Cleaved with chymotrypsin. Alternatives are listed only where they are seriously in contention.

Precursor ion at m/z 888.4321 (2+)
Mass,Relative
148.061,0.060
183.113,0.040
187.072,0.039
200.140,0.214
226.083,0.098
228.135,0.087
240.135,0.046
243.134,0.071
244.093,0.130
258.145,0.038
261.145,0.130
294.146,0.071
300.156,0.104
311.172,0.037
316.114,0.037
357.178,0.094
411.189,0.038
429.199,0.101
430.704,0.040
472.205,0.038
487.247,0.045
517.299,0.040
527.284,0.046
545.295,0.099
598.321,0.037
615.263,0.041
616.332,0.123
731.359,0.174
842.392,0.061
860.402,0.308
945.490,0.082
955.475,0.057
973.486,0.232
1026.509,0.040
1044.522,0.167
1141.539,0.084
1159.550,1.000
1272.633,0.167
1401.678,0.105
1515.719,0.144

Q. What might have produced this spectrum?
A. KESSLADELADIENIE, probability 99%

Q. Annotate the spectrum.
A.
ion	m/z
b(11)	1159.550
b(8)	860.402
b(9)	973.486
int(NI-CO)	200.140
b(7)	731.359
b(12)	1272.633
b(10)	1044.522
b(14)	1515.719
int(EN)	244.093
y(2)	261.145
b(6)	616.332
b(13)	1401.678
int(LAD)	300.156
int(LADE)	429.199
b(5)	545.295
int(EN-H2O)	226.083
y(3)-H2O	357.178
int(NI)	228.135
b(11)-H2O	1141.539
a(9)	945.490
y(2)-H2O	243.134
b(8)-H2O	842.392
y(1)	148.061
b(9)-H2O	955.475
b(5)-H2O	527.284
b(2)-H2O	240.135
b(9)++	487.247
a(5)	517.299
b(10)-H2O	1026.509
b(8)++	430.704
int(AD)	187.072
b(2)	258.145
int(DIEN)	472.205
int(ADE)	316.114
b(6)-H2O	598.321

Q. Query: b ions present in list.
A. b2, b5, b6, b7, b8, b9, b10, b11, b12, b13 and b14.